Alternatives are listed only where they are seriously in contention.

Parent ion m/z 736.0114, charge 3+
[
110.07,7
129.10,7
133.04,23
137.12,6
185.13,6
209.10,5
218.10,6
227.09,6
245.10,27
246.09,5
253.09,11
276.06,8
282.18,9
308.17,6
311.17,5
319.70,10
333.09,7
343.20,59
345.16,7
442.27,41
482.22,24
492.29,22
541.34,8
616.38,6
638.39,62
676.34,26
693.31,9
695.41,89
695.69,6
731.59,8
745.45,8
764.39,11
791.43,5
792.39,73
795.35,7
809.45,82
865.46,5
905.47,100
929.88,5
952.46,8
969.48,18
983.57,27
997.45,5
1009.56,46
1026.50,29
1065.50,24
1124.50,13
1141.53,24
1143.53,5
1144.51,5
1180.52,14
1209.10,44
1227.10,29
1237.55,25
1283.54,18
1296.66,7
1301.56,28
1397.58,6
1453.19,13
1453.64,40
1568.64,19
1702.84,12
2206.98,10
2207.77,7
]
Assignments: 110.07 [H immonium], 133.04 [C(cam) immonium], 185.13 [y1], 218.10 [a2], 246.09 [b2], 276.06 [int C(cam)D], 311.17 [int PNV], 319.70 [y6^2+], 333.09 [int C(cam)DG], 343.20 [y3], 345.16 [b3], 442.27 [y4], 482.22 [b4], 541.34 [y5], 638.39 [y6], 693.31 [b6], 695.41 [y7], 764.39 [a7], 792.39 [b7], 809.45 [y8], 905.47 [b8], 952.46 [y9-NH3], 969.48 [y9], 1026.50 [y10], 1065.50 [b9], 1124.50 [y11-NH3], 1141.53 [y11], 1180.52 [b10], 1237.55 [b11], 1301.56 [y12], 1397.58 [b12], 1568.64 [b14]
Top hit: NMVHPNVIC(cam)DGC(cam)NGPVVGTR(+10), very strong
PTMs: carbamidomethylation on C9, carbamidomethylation on C12 and a heavy SILAC label on R20
Chemical formula: C83[13C]6H146N26[15N]4O29S3
Calculated mass: 2205.0117 Da
Mass error: +0.3 ppm
Explained intensity: 66%
Backbone bonds with an ion: 16 of 19
Protein: Sequestosome-1 (SQSTM1, Q13501)
Location: 120-139
Protein's organism: Homo sapiens
Precursor neutral mass: 2205.012 Da

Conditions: The sample was prepared from Homo sapiens. Jurkat-PD-1-OST cells mixed with SILAC heavy (Lys8/Arg10) Raji cells plus SEE, lysed in n-dodecyl-β-maltoside, Strep-Tactin affinity purification, trypsin digestion; Orbitrap Fusion Lumos HCD data-dependent acquisition. Experimental condition: strain: Jurkat T cells with heavy-labelled Raji B cells; material: PD-1-OST affinity-purified complexes from cell lysate; extract: Strep-Tactin affinity purification. Digest: trypsin. MS instrument: Orbitrap Fusion Lumos. Note that fragments of known charge are reported as if singly charged.